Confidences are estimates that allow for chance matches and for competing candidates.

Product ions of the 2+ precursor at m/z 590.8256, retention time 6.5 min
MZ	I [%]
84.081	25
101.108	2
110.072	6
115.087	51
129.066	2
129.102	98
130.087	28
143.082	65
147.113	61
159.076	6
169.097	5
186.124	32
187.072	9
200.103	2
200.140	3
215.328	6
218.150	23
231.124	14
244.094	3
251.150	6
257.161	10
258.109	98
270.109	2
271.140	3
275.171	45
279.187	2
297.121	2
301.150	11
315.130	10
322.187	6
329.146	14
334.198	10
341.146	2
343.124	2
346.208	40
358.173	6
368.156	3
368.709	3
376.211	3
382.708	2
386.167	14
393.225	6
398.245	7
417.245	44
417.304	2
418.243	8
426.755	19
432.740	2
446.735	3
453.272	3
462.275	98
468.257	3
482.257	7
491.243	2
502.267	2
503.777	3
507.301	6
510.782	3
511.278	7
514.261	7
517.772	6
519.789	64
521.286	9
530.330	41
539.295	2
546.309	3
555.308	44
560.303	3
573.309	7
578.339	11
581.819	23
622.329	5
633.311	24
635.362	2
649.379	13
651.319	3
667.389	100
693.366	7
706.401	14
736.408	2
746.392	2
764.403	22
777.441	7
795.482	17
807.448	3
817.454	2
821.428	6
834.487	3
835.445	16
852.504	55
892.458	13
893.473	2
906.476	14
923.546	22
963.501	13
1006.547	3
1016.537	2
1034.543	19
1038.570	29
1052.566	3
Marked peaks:
84.081	immonium K-NH3
101.108	immonium K
110.072	immonium H
115.087	a2
129.066	int. AG
129.102	y1-H2O
130.087	y1-NH3
143.082	b2
147.113	y1
159.076	int. AD-CO
186.124	int. GK
187.072	int. AD
200.103	int. AAG
200.140	y2-H2O
218.150	y2
244.094	int. DAG
251.150	int. HL
257.161	y3-H2O
258.109	b3
271.140	int. AAGA
275.171	y3
301.150	a4
315.130	int. ADAG
322.187	int. HLA
329.146	b4
334.198	y7 2+
346.208	y4
358.173	a5
368.156	b5-H2O
382.708	b8 2+
386.167	b5
393.225	int. HLAA
398.245	y8 2+
417.245	y5
418.243	y9-NH3 2+
426.755	y9 2+
462.275	y10 2+
482.257	b11 2+
510.782	y11-H2O 2+
511.278	y11-NH3 2+
514.261	b6
517.772	b12 2+
519.789	y11 2+
530.330	y6
555.308	y12 2+
581.819	precursor-H2O 2+
633.311	b7-H2O
651.319	b7
667.389	y7
736.408	a8
746.392	b8-H2O
764.403	b8
795.482	y8
807.448	a9
835.445	b9
852.504	y9
906.476	b10
923.546	y10
963.501	b11
1006.547	a12
1016.537	b12-H2O
1034.543	b12
1038.570	y11
Hits:
1) AADAGKHLAAGAK (99%)
Calculated monoisotopic mass: 1179.6360 Da; Precursor mass error: +0.5 ppm; Explained intensity: 89%; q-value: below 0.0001; Source protein: Glyceraldehyde-3-phosphate dehydrogenase A (gapA, Q0RH05); Precursor neutral mass: 1179.637 Da

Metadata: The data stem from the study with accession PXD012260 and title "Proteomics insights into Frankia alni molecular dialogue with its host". This one is from Frankia alni ACN14a. Sample conditions: strain: ACN14a. Digestion: trypsin. Spectra from Q Exactive.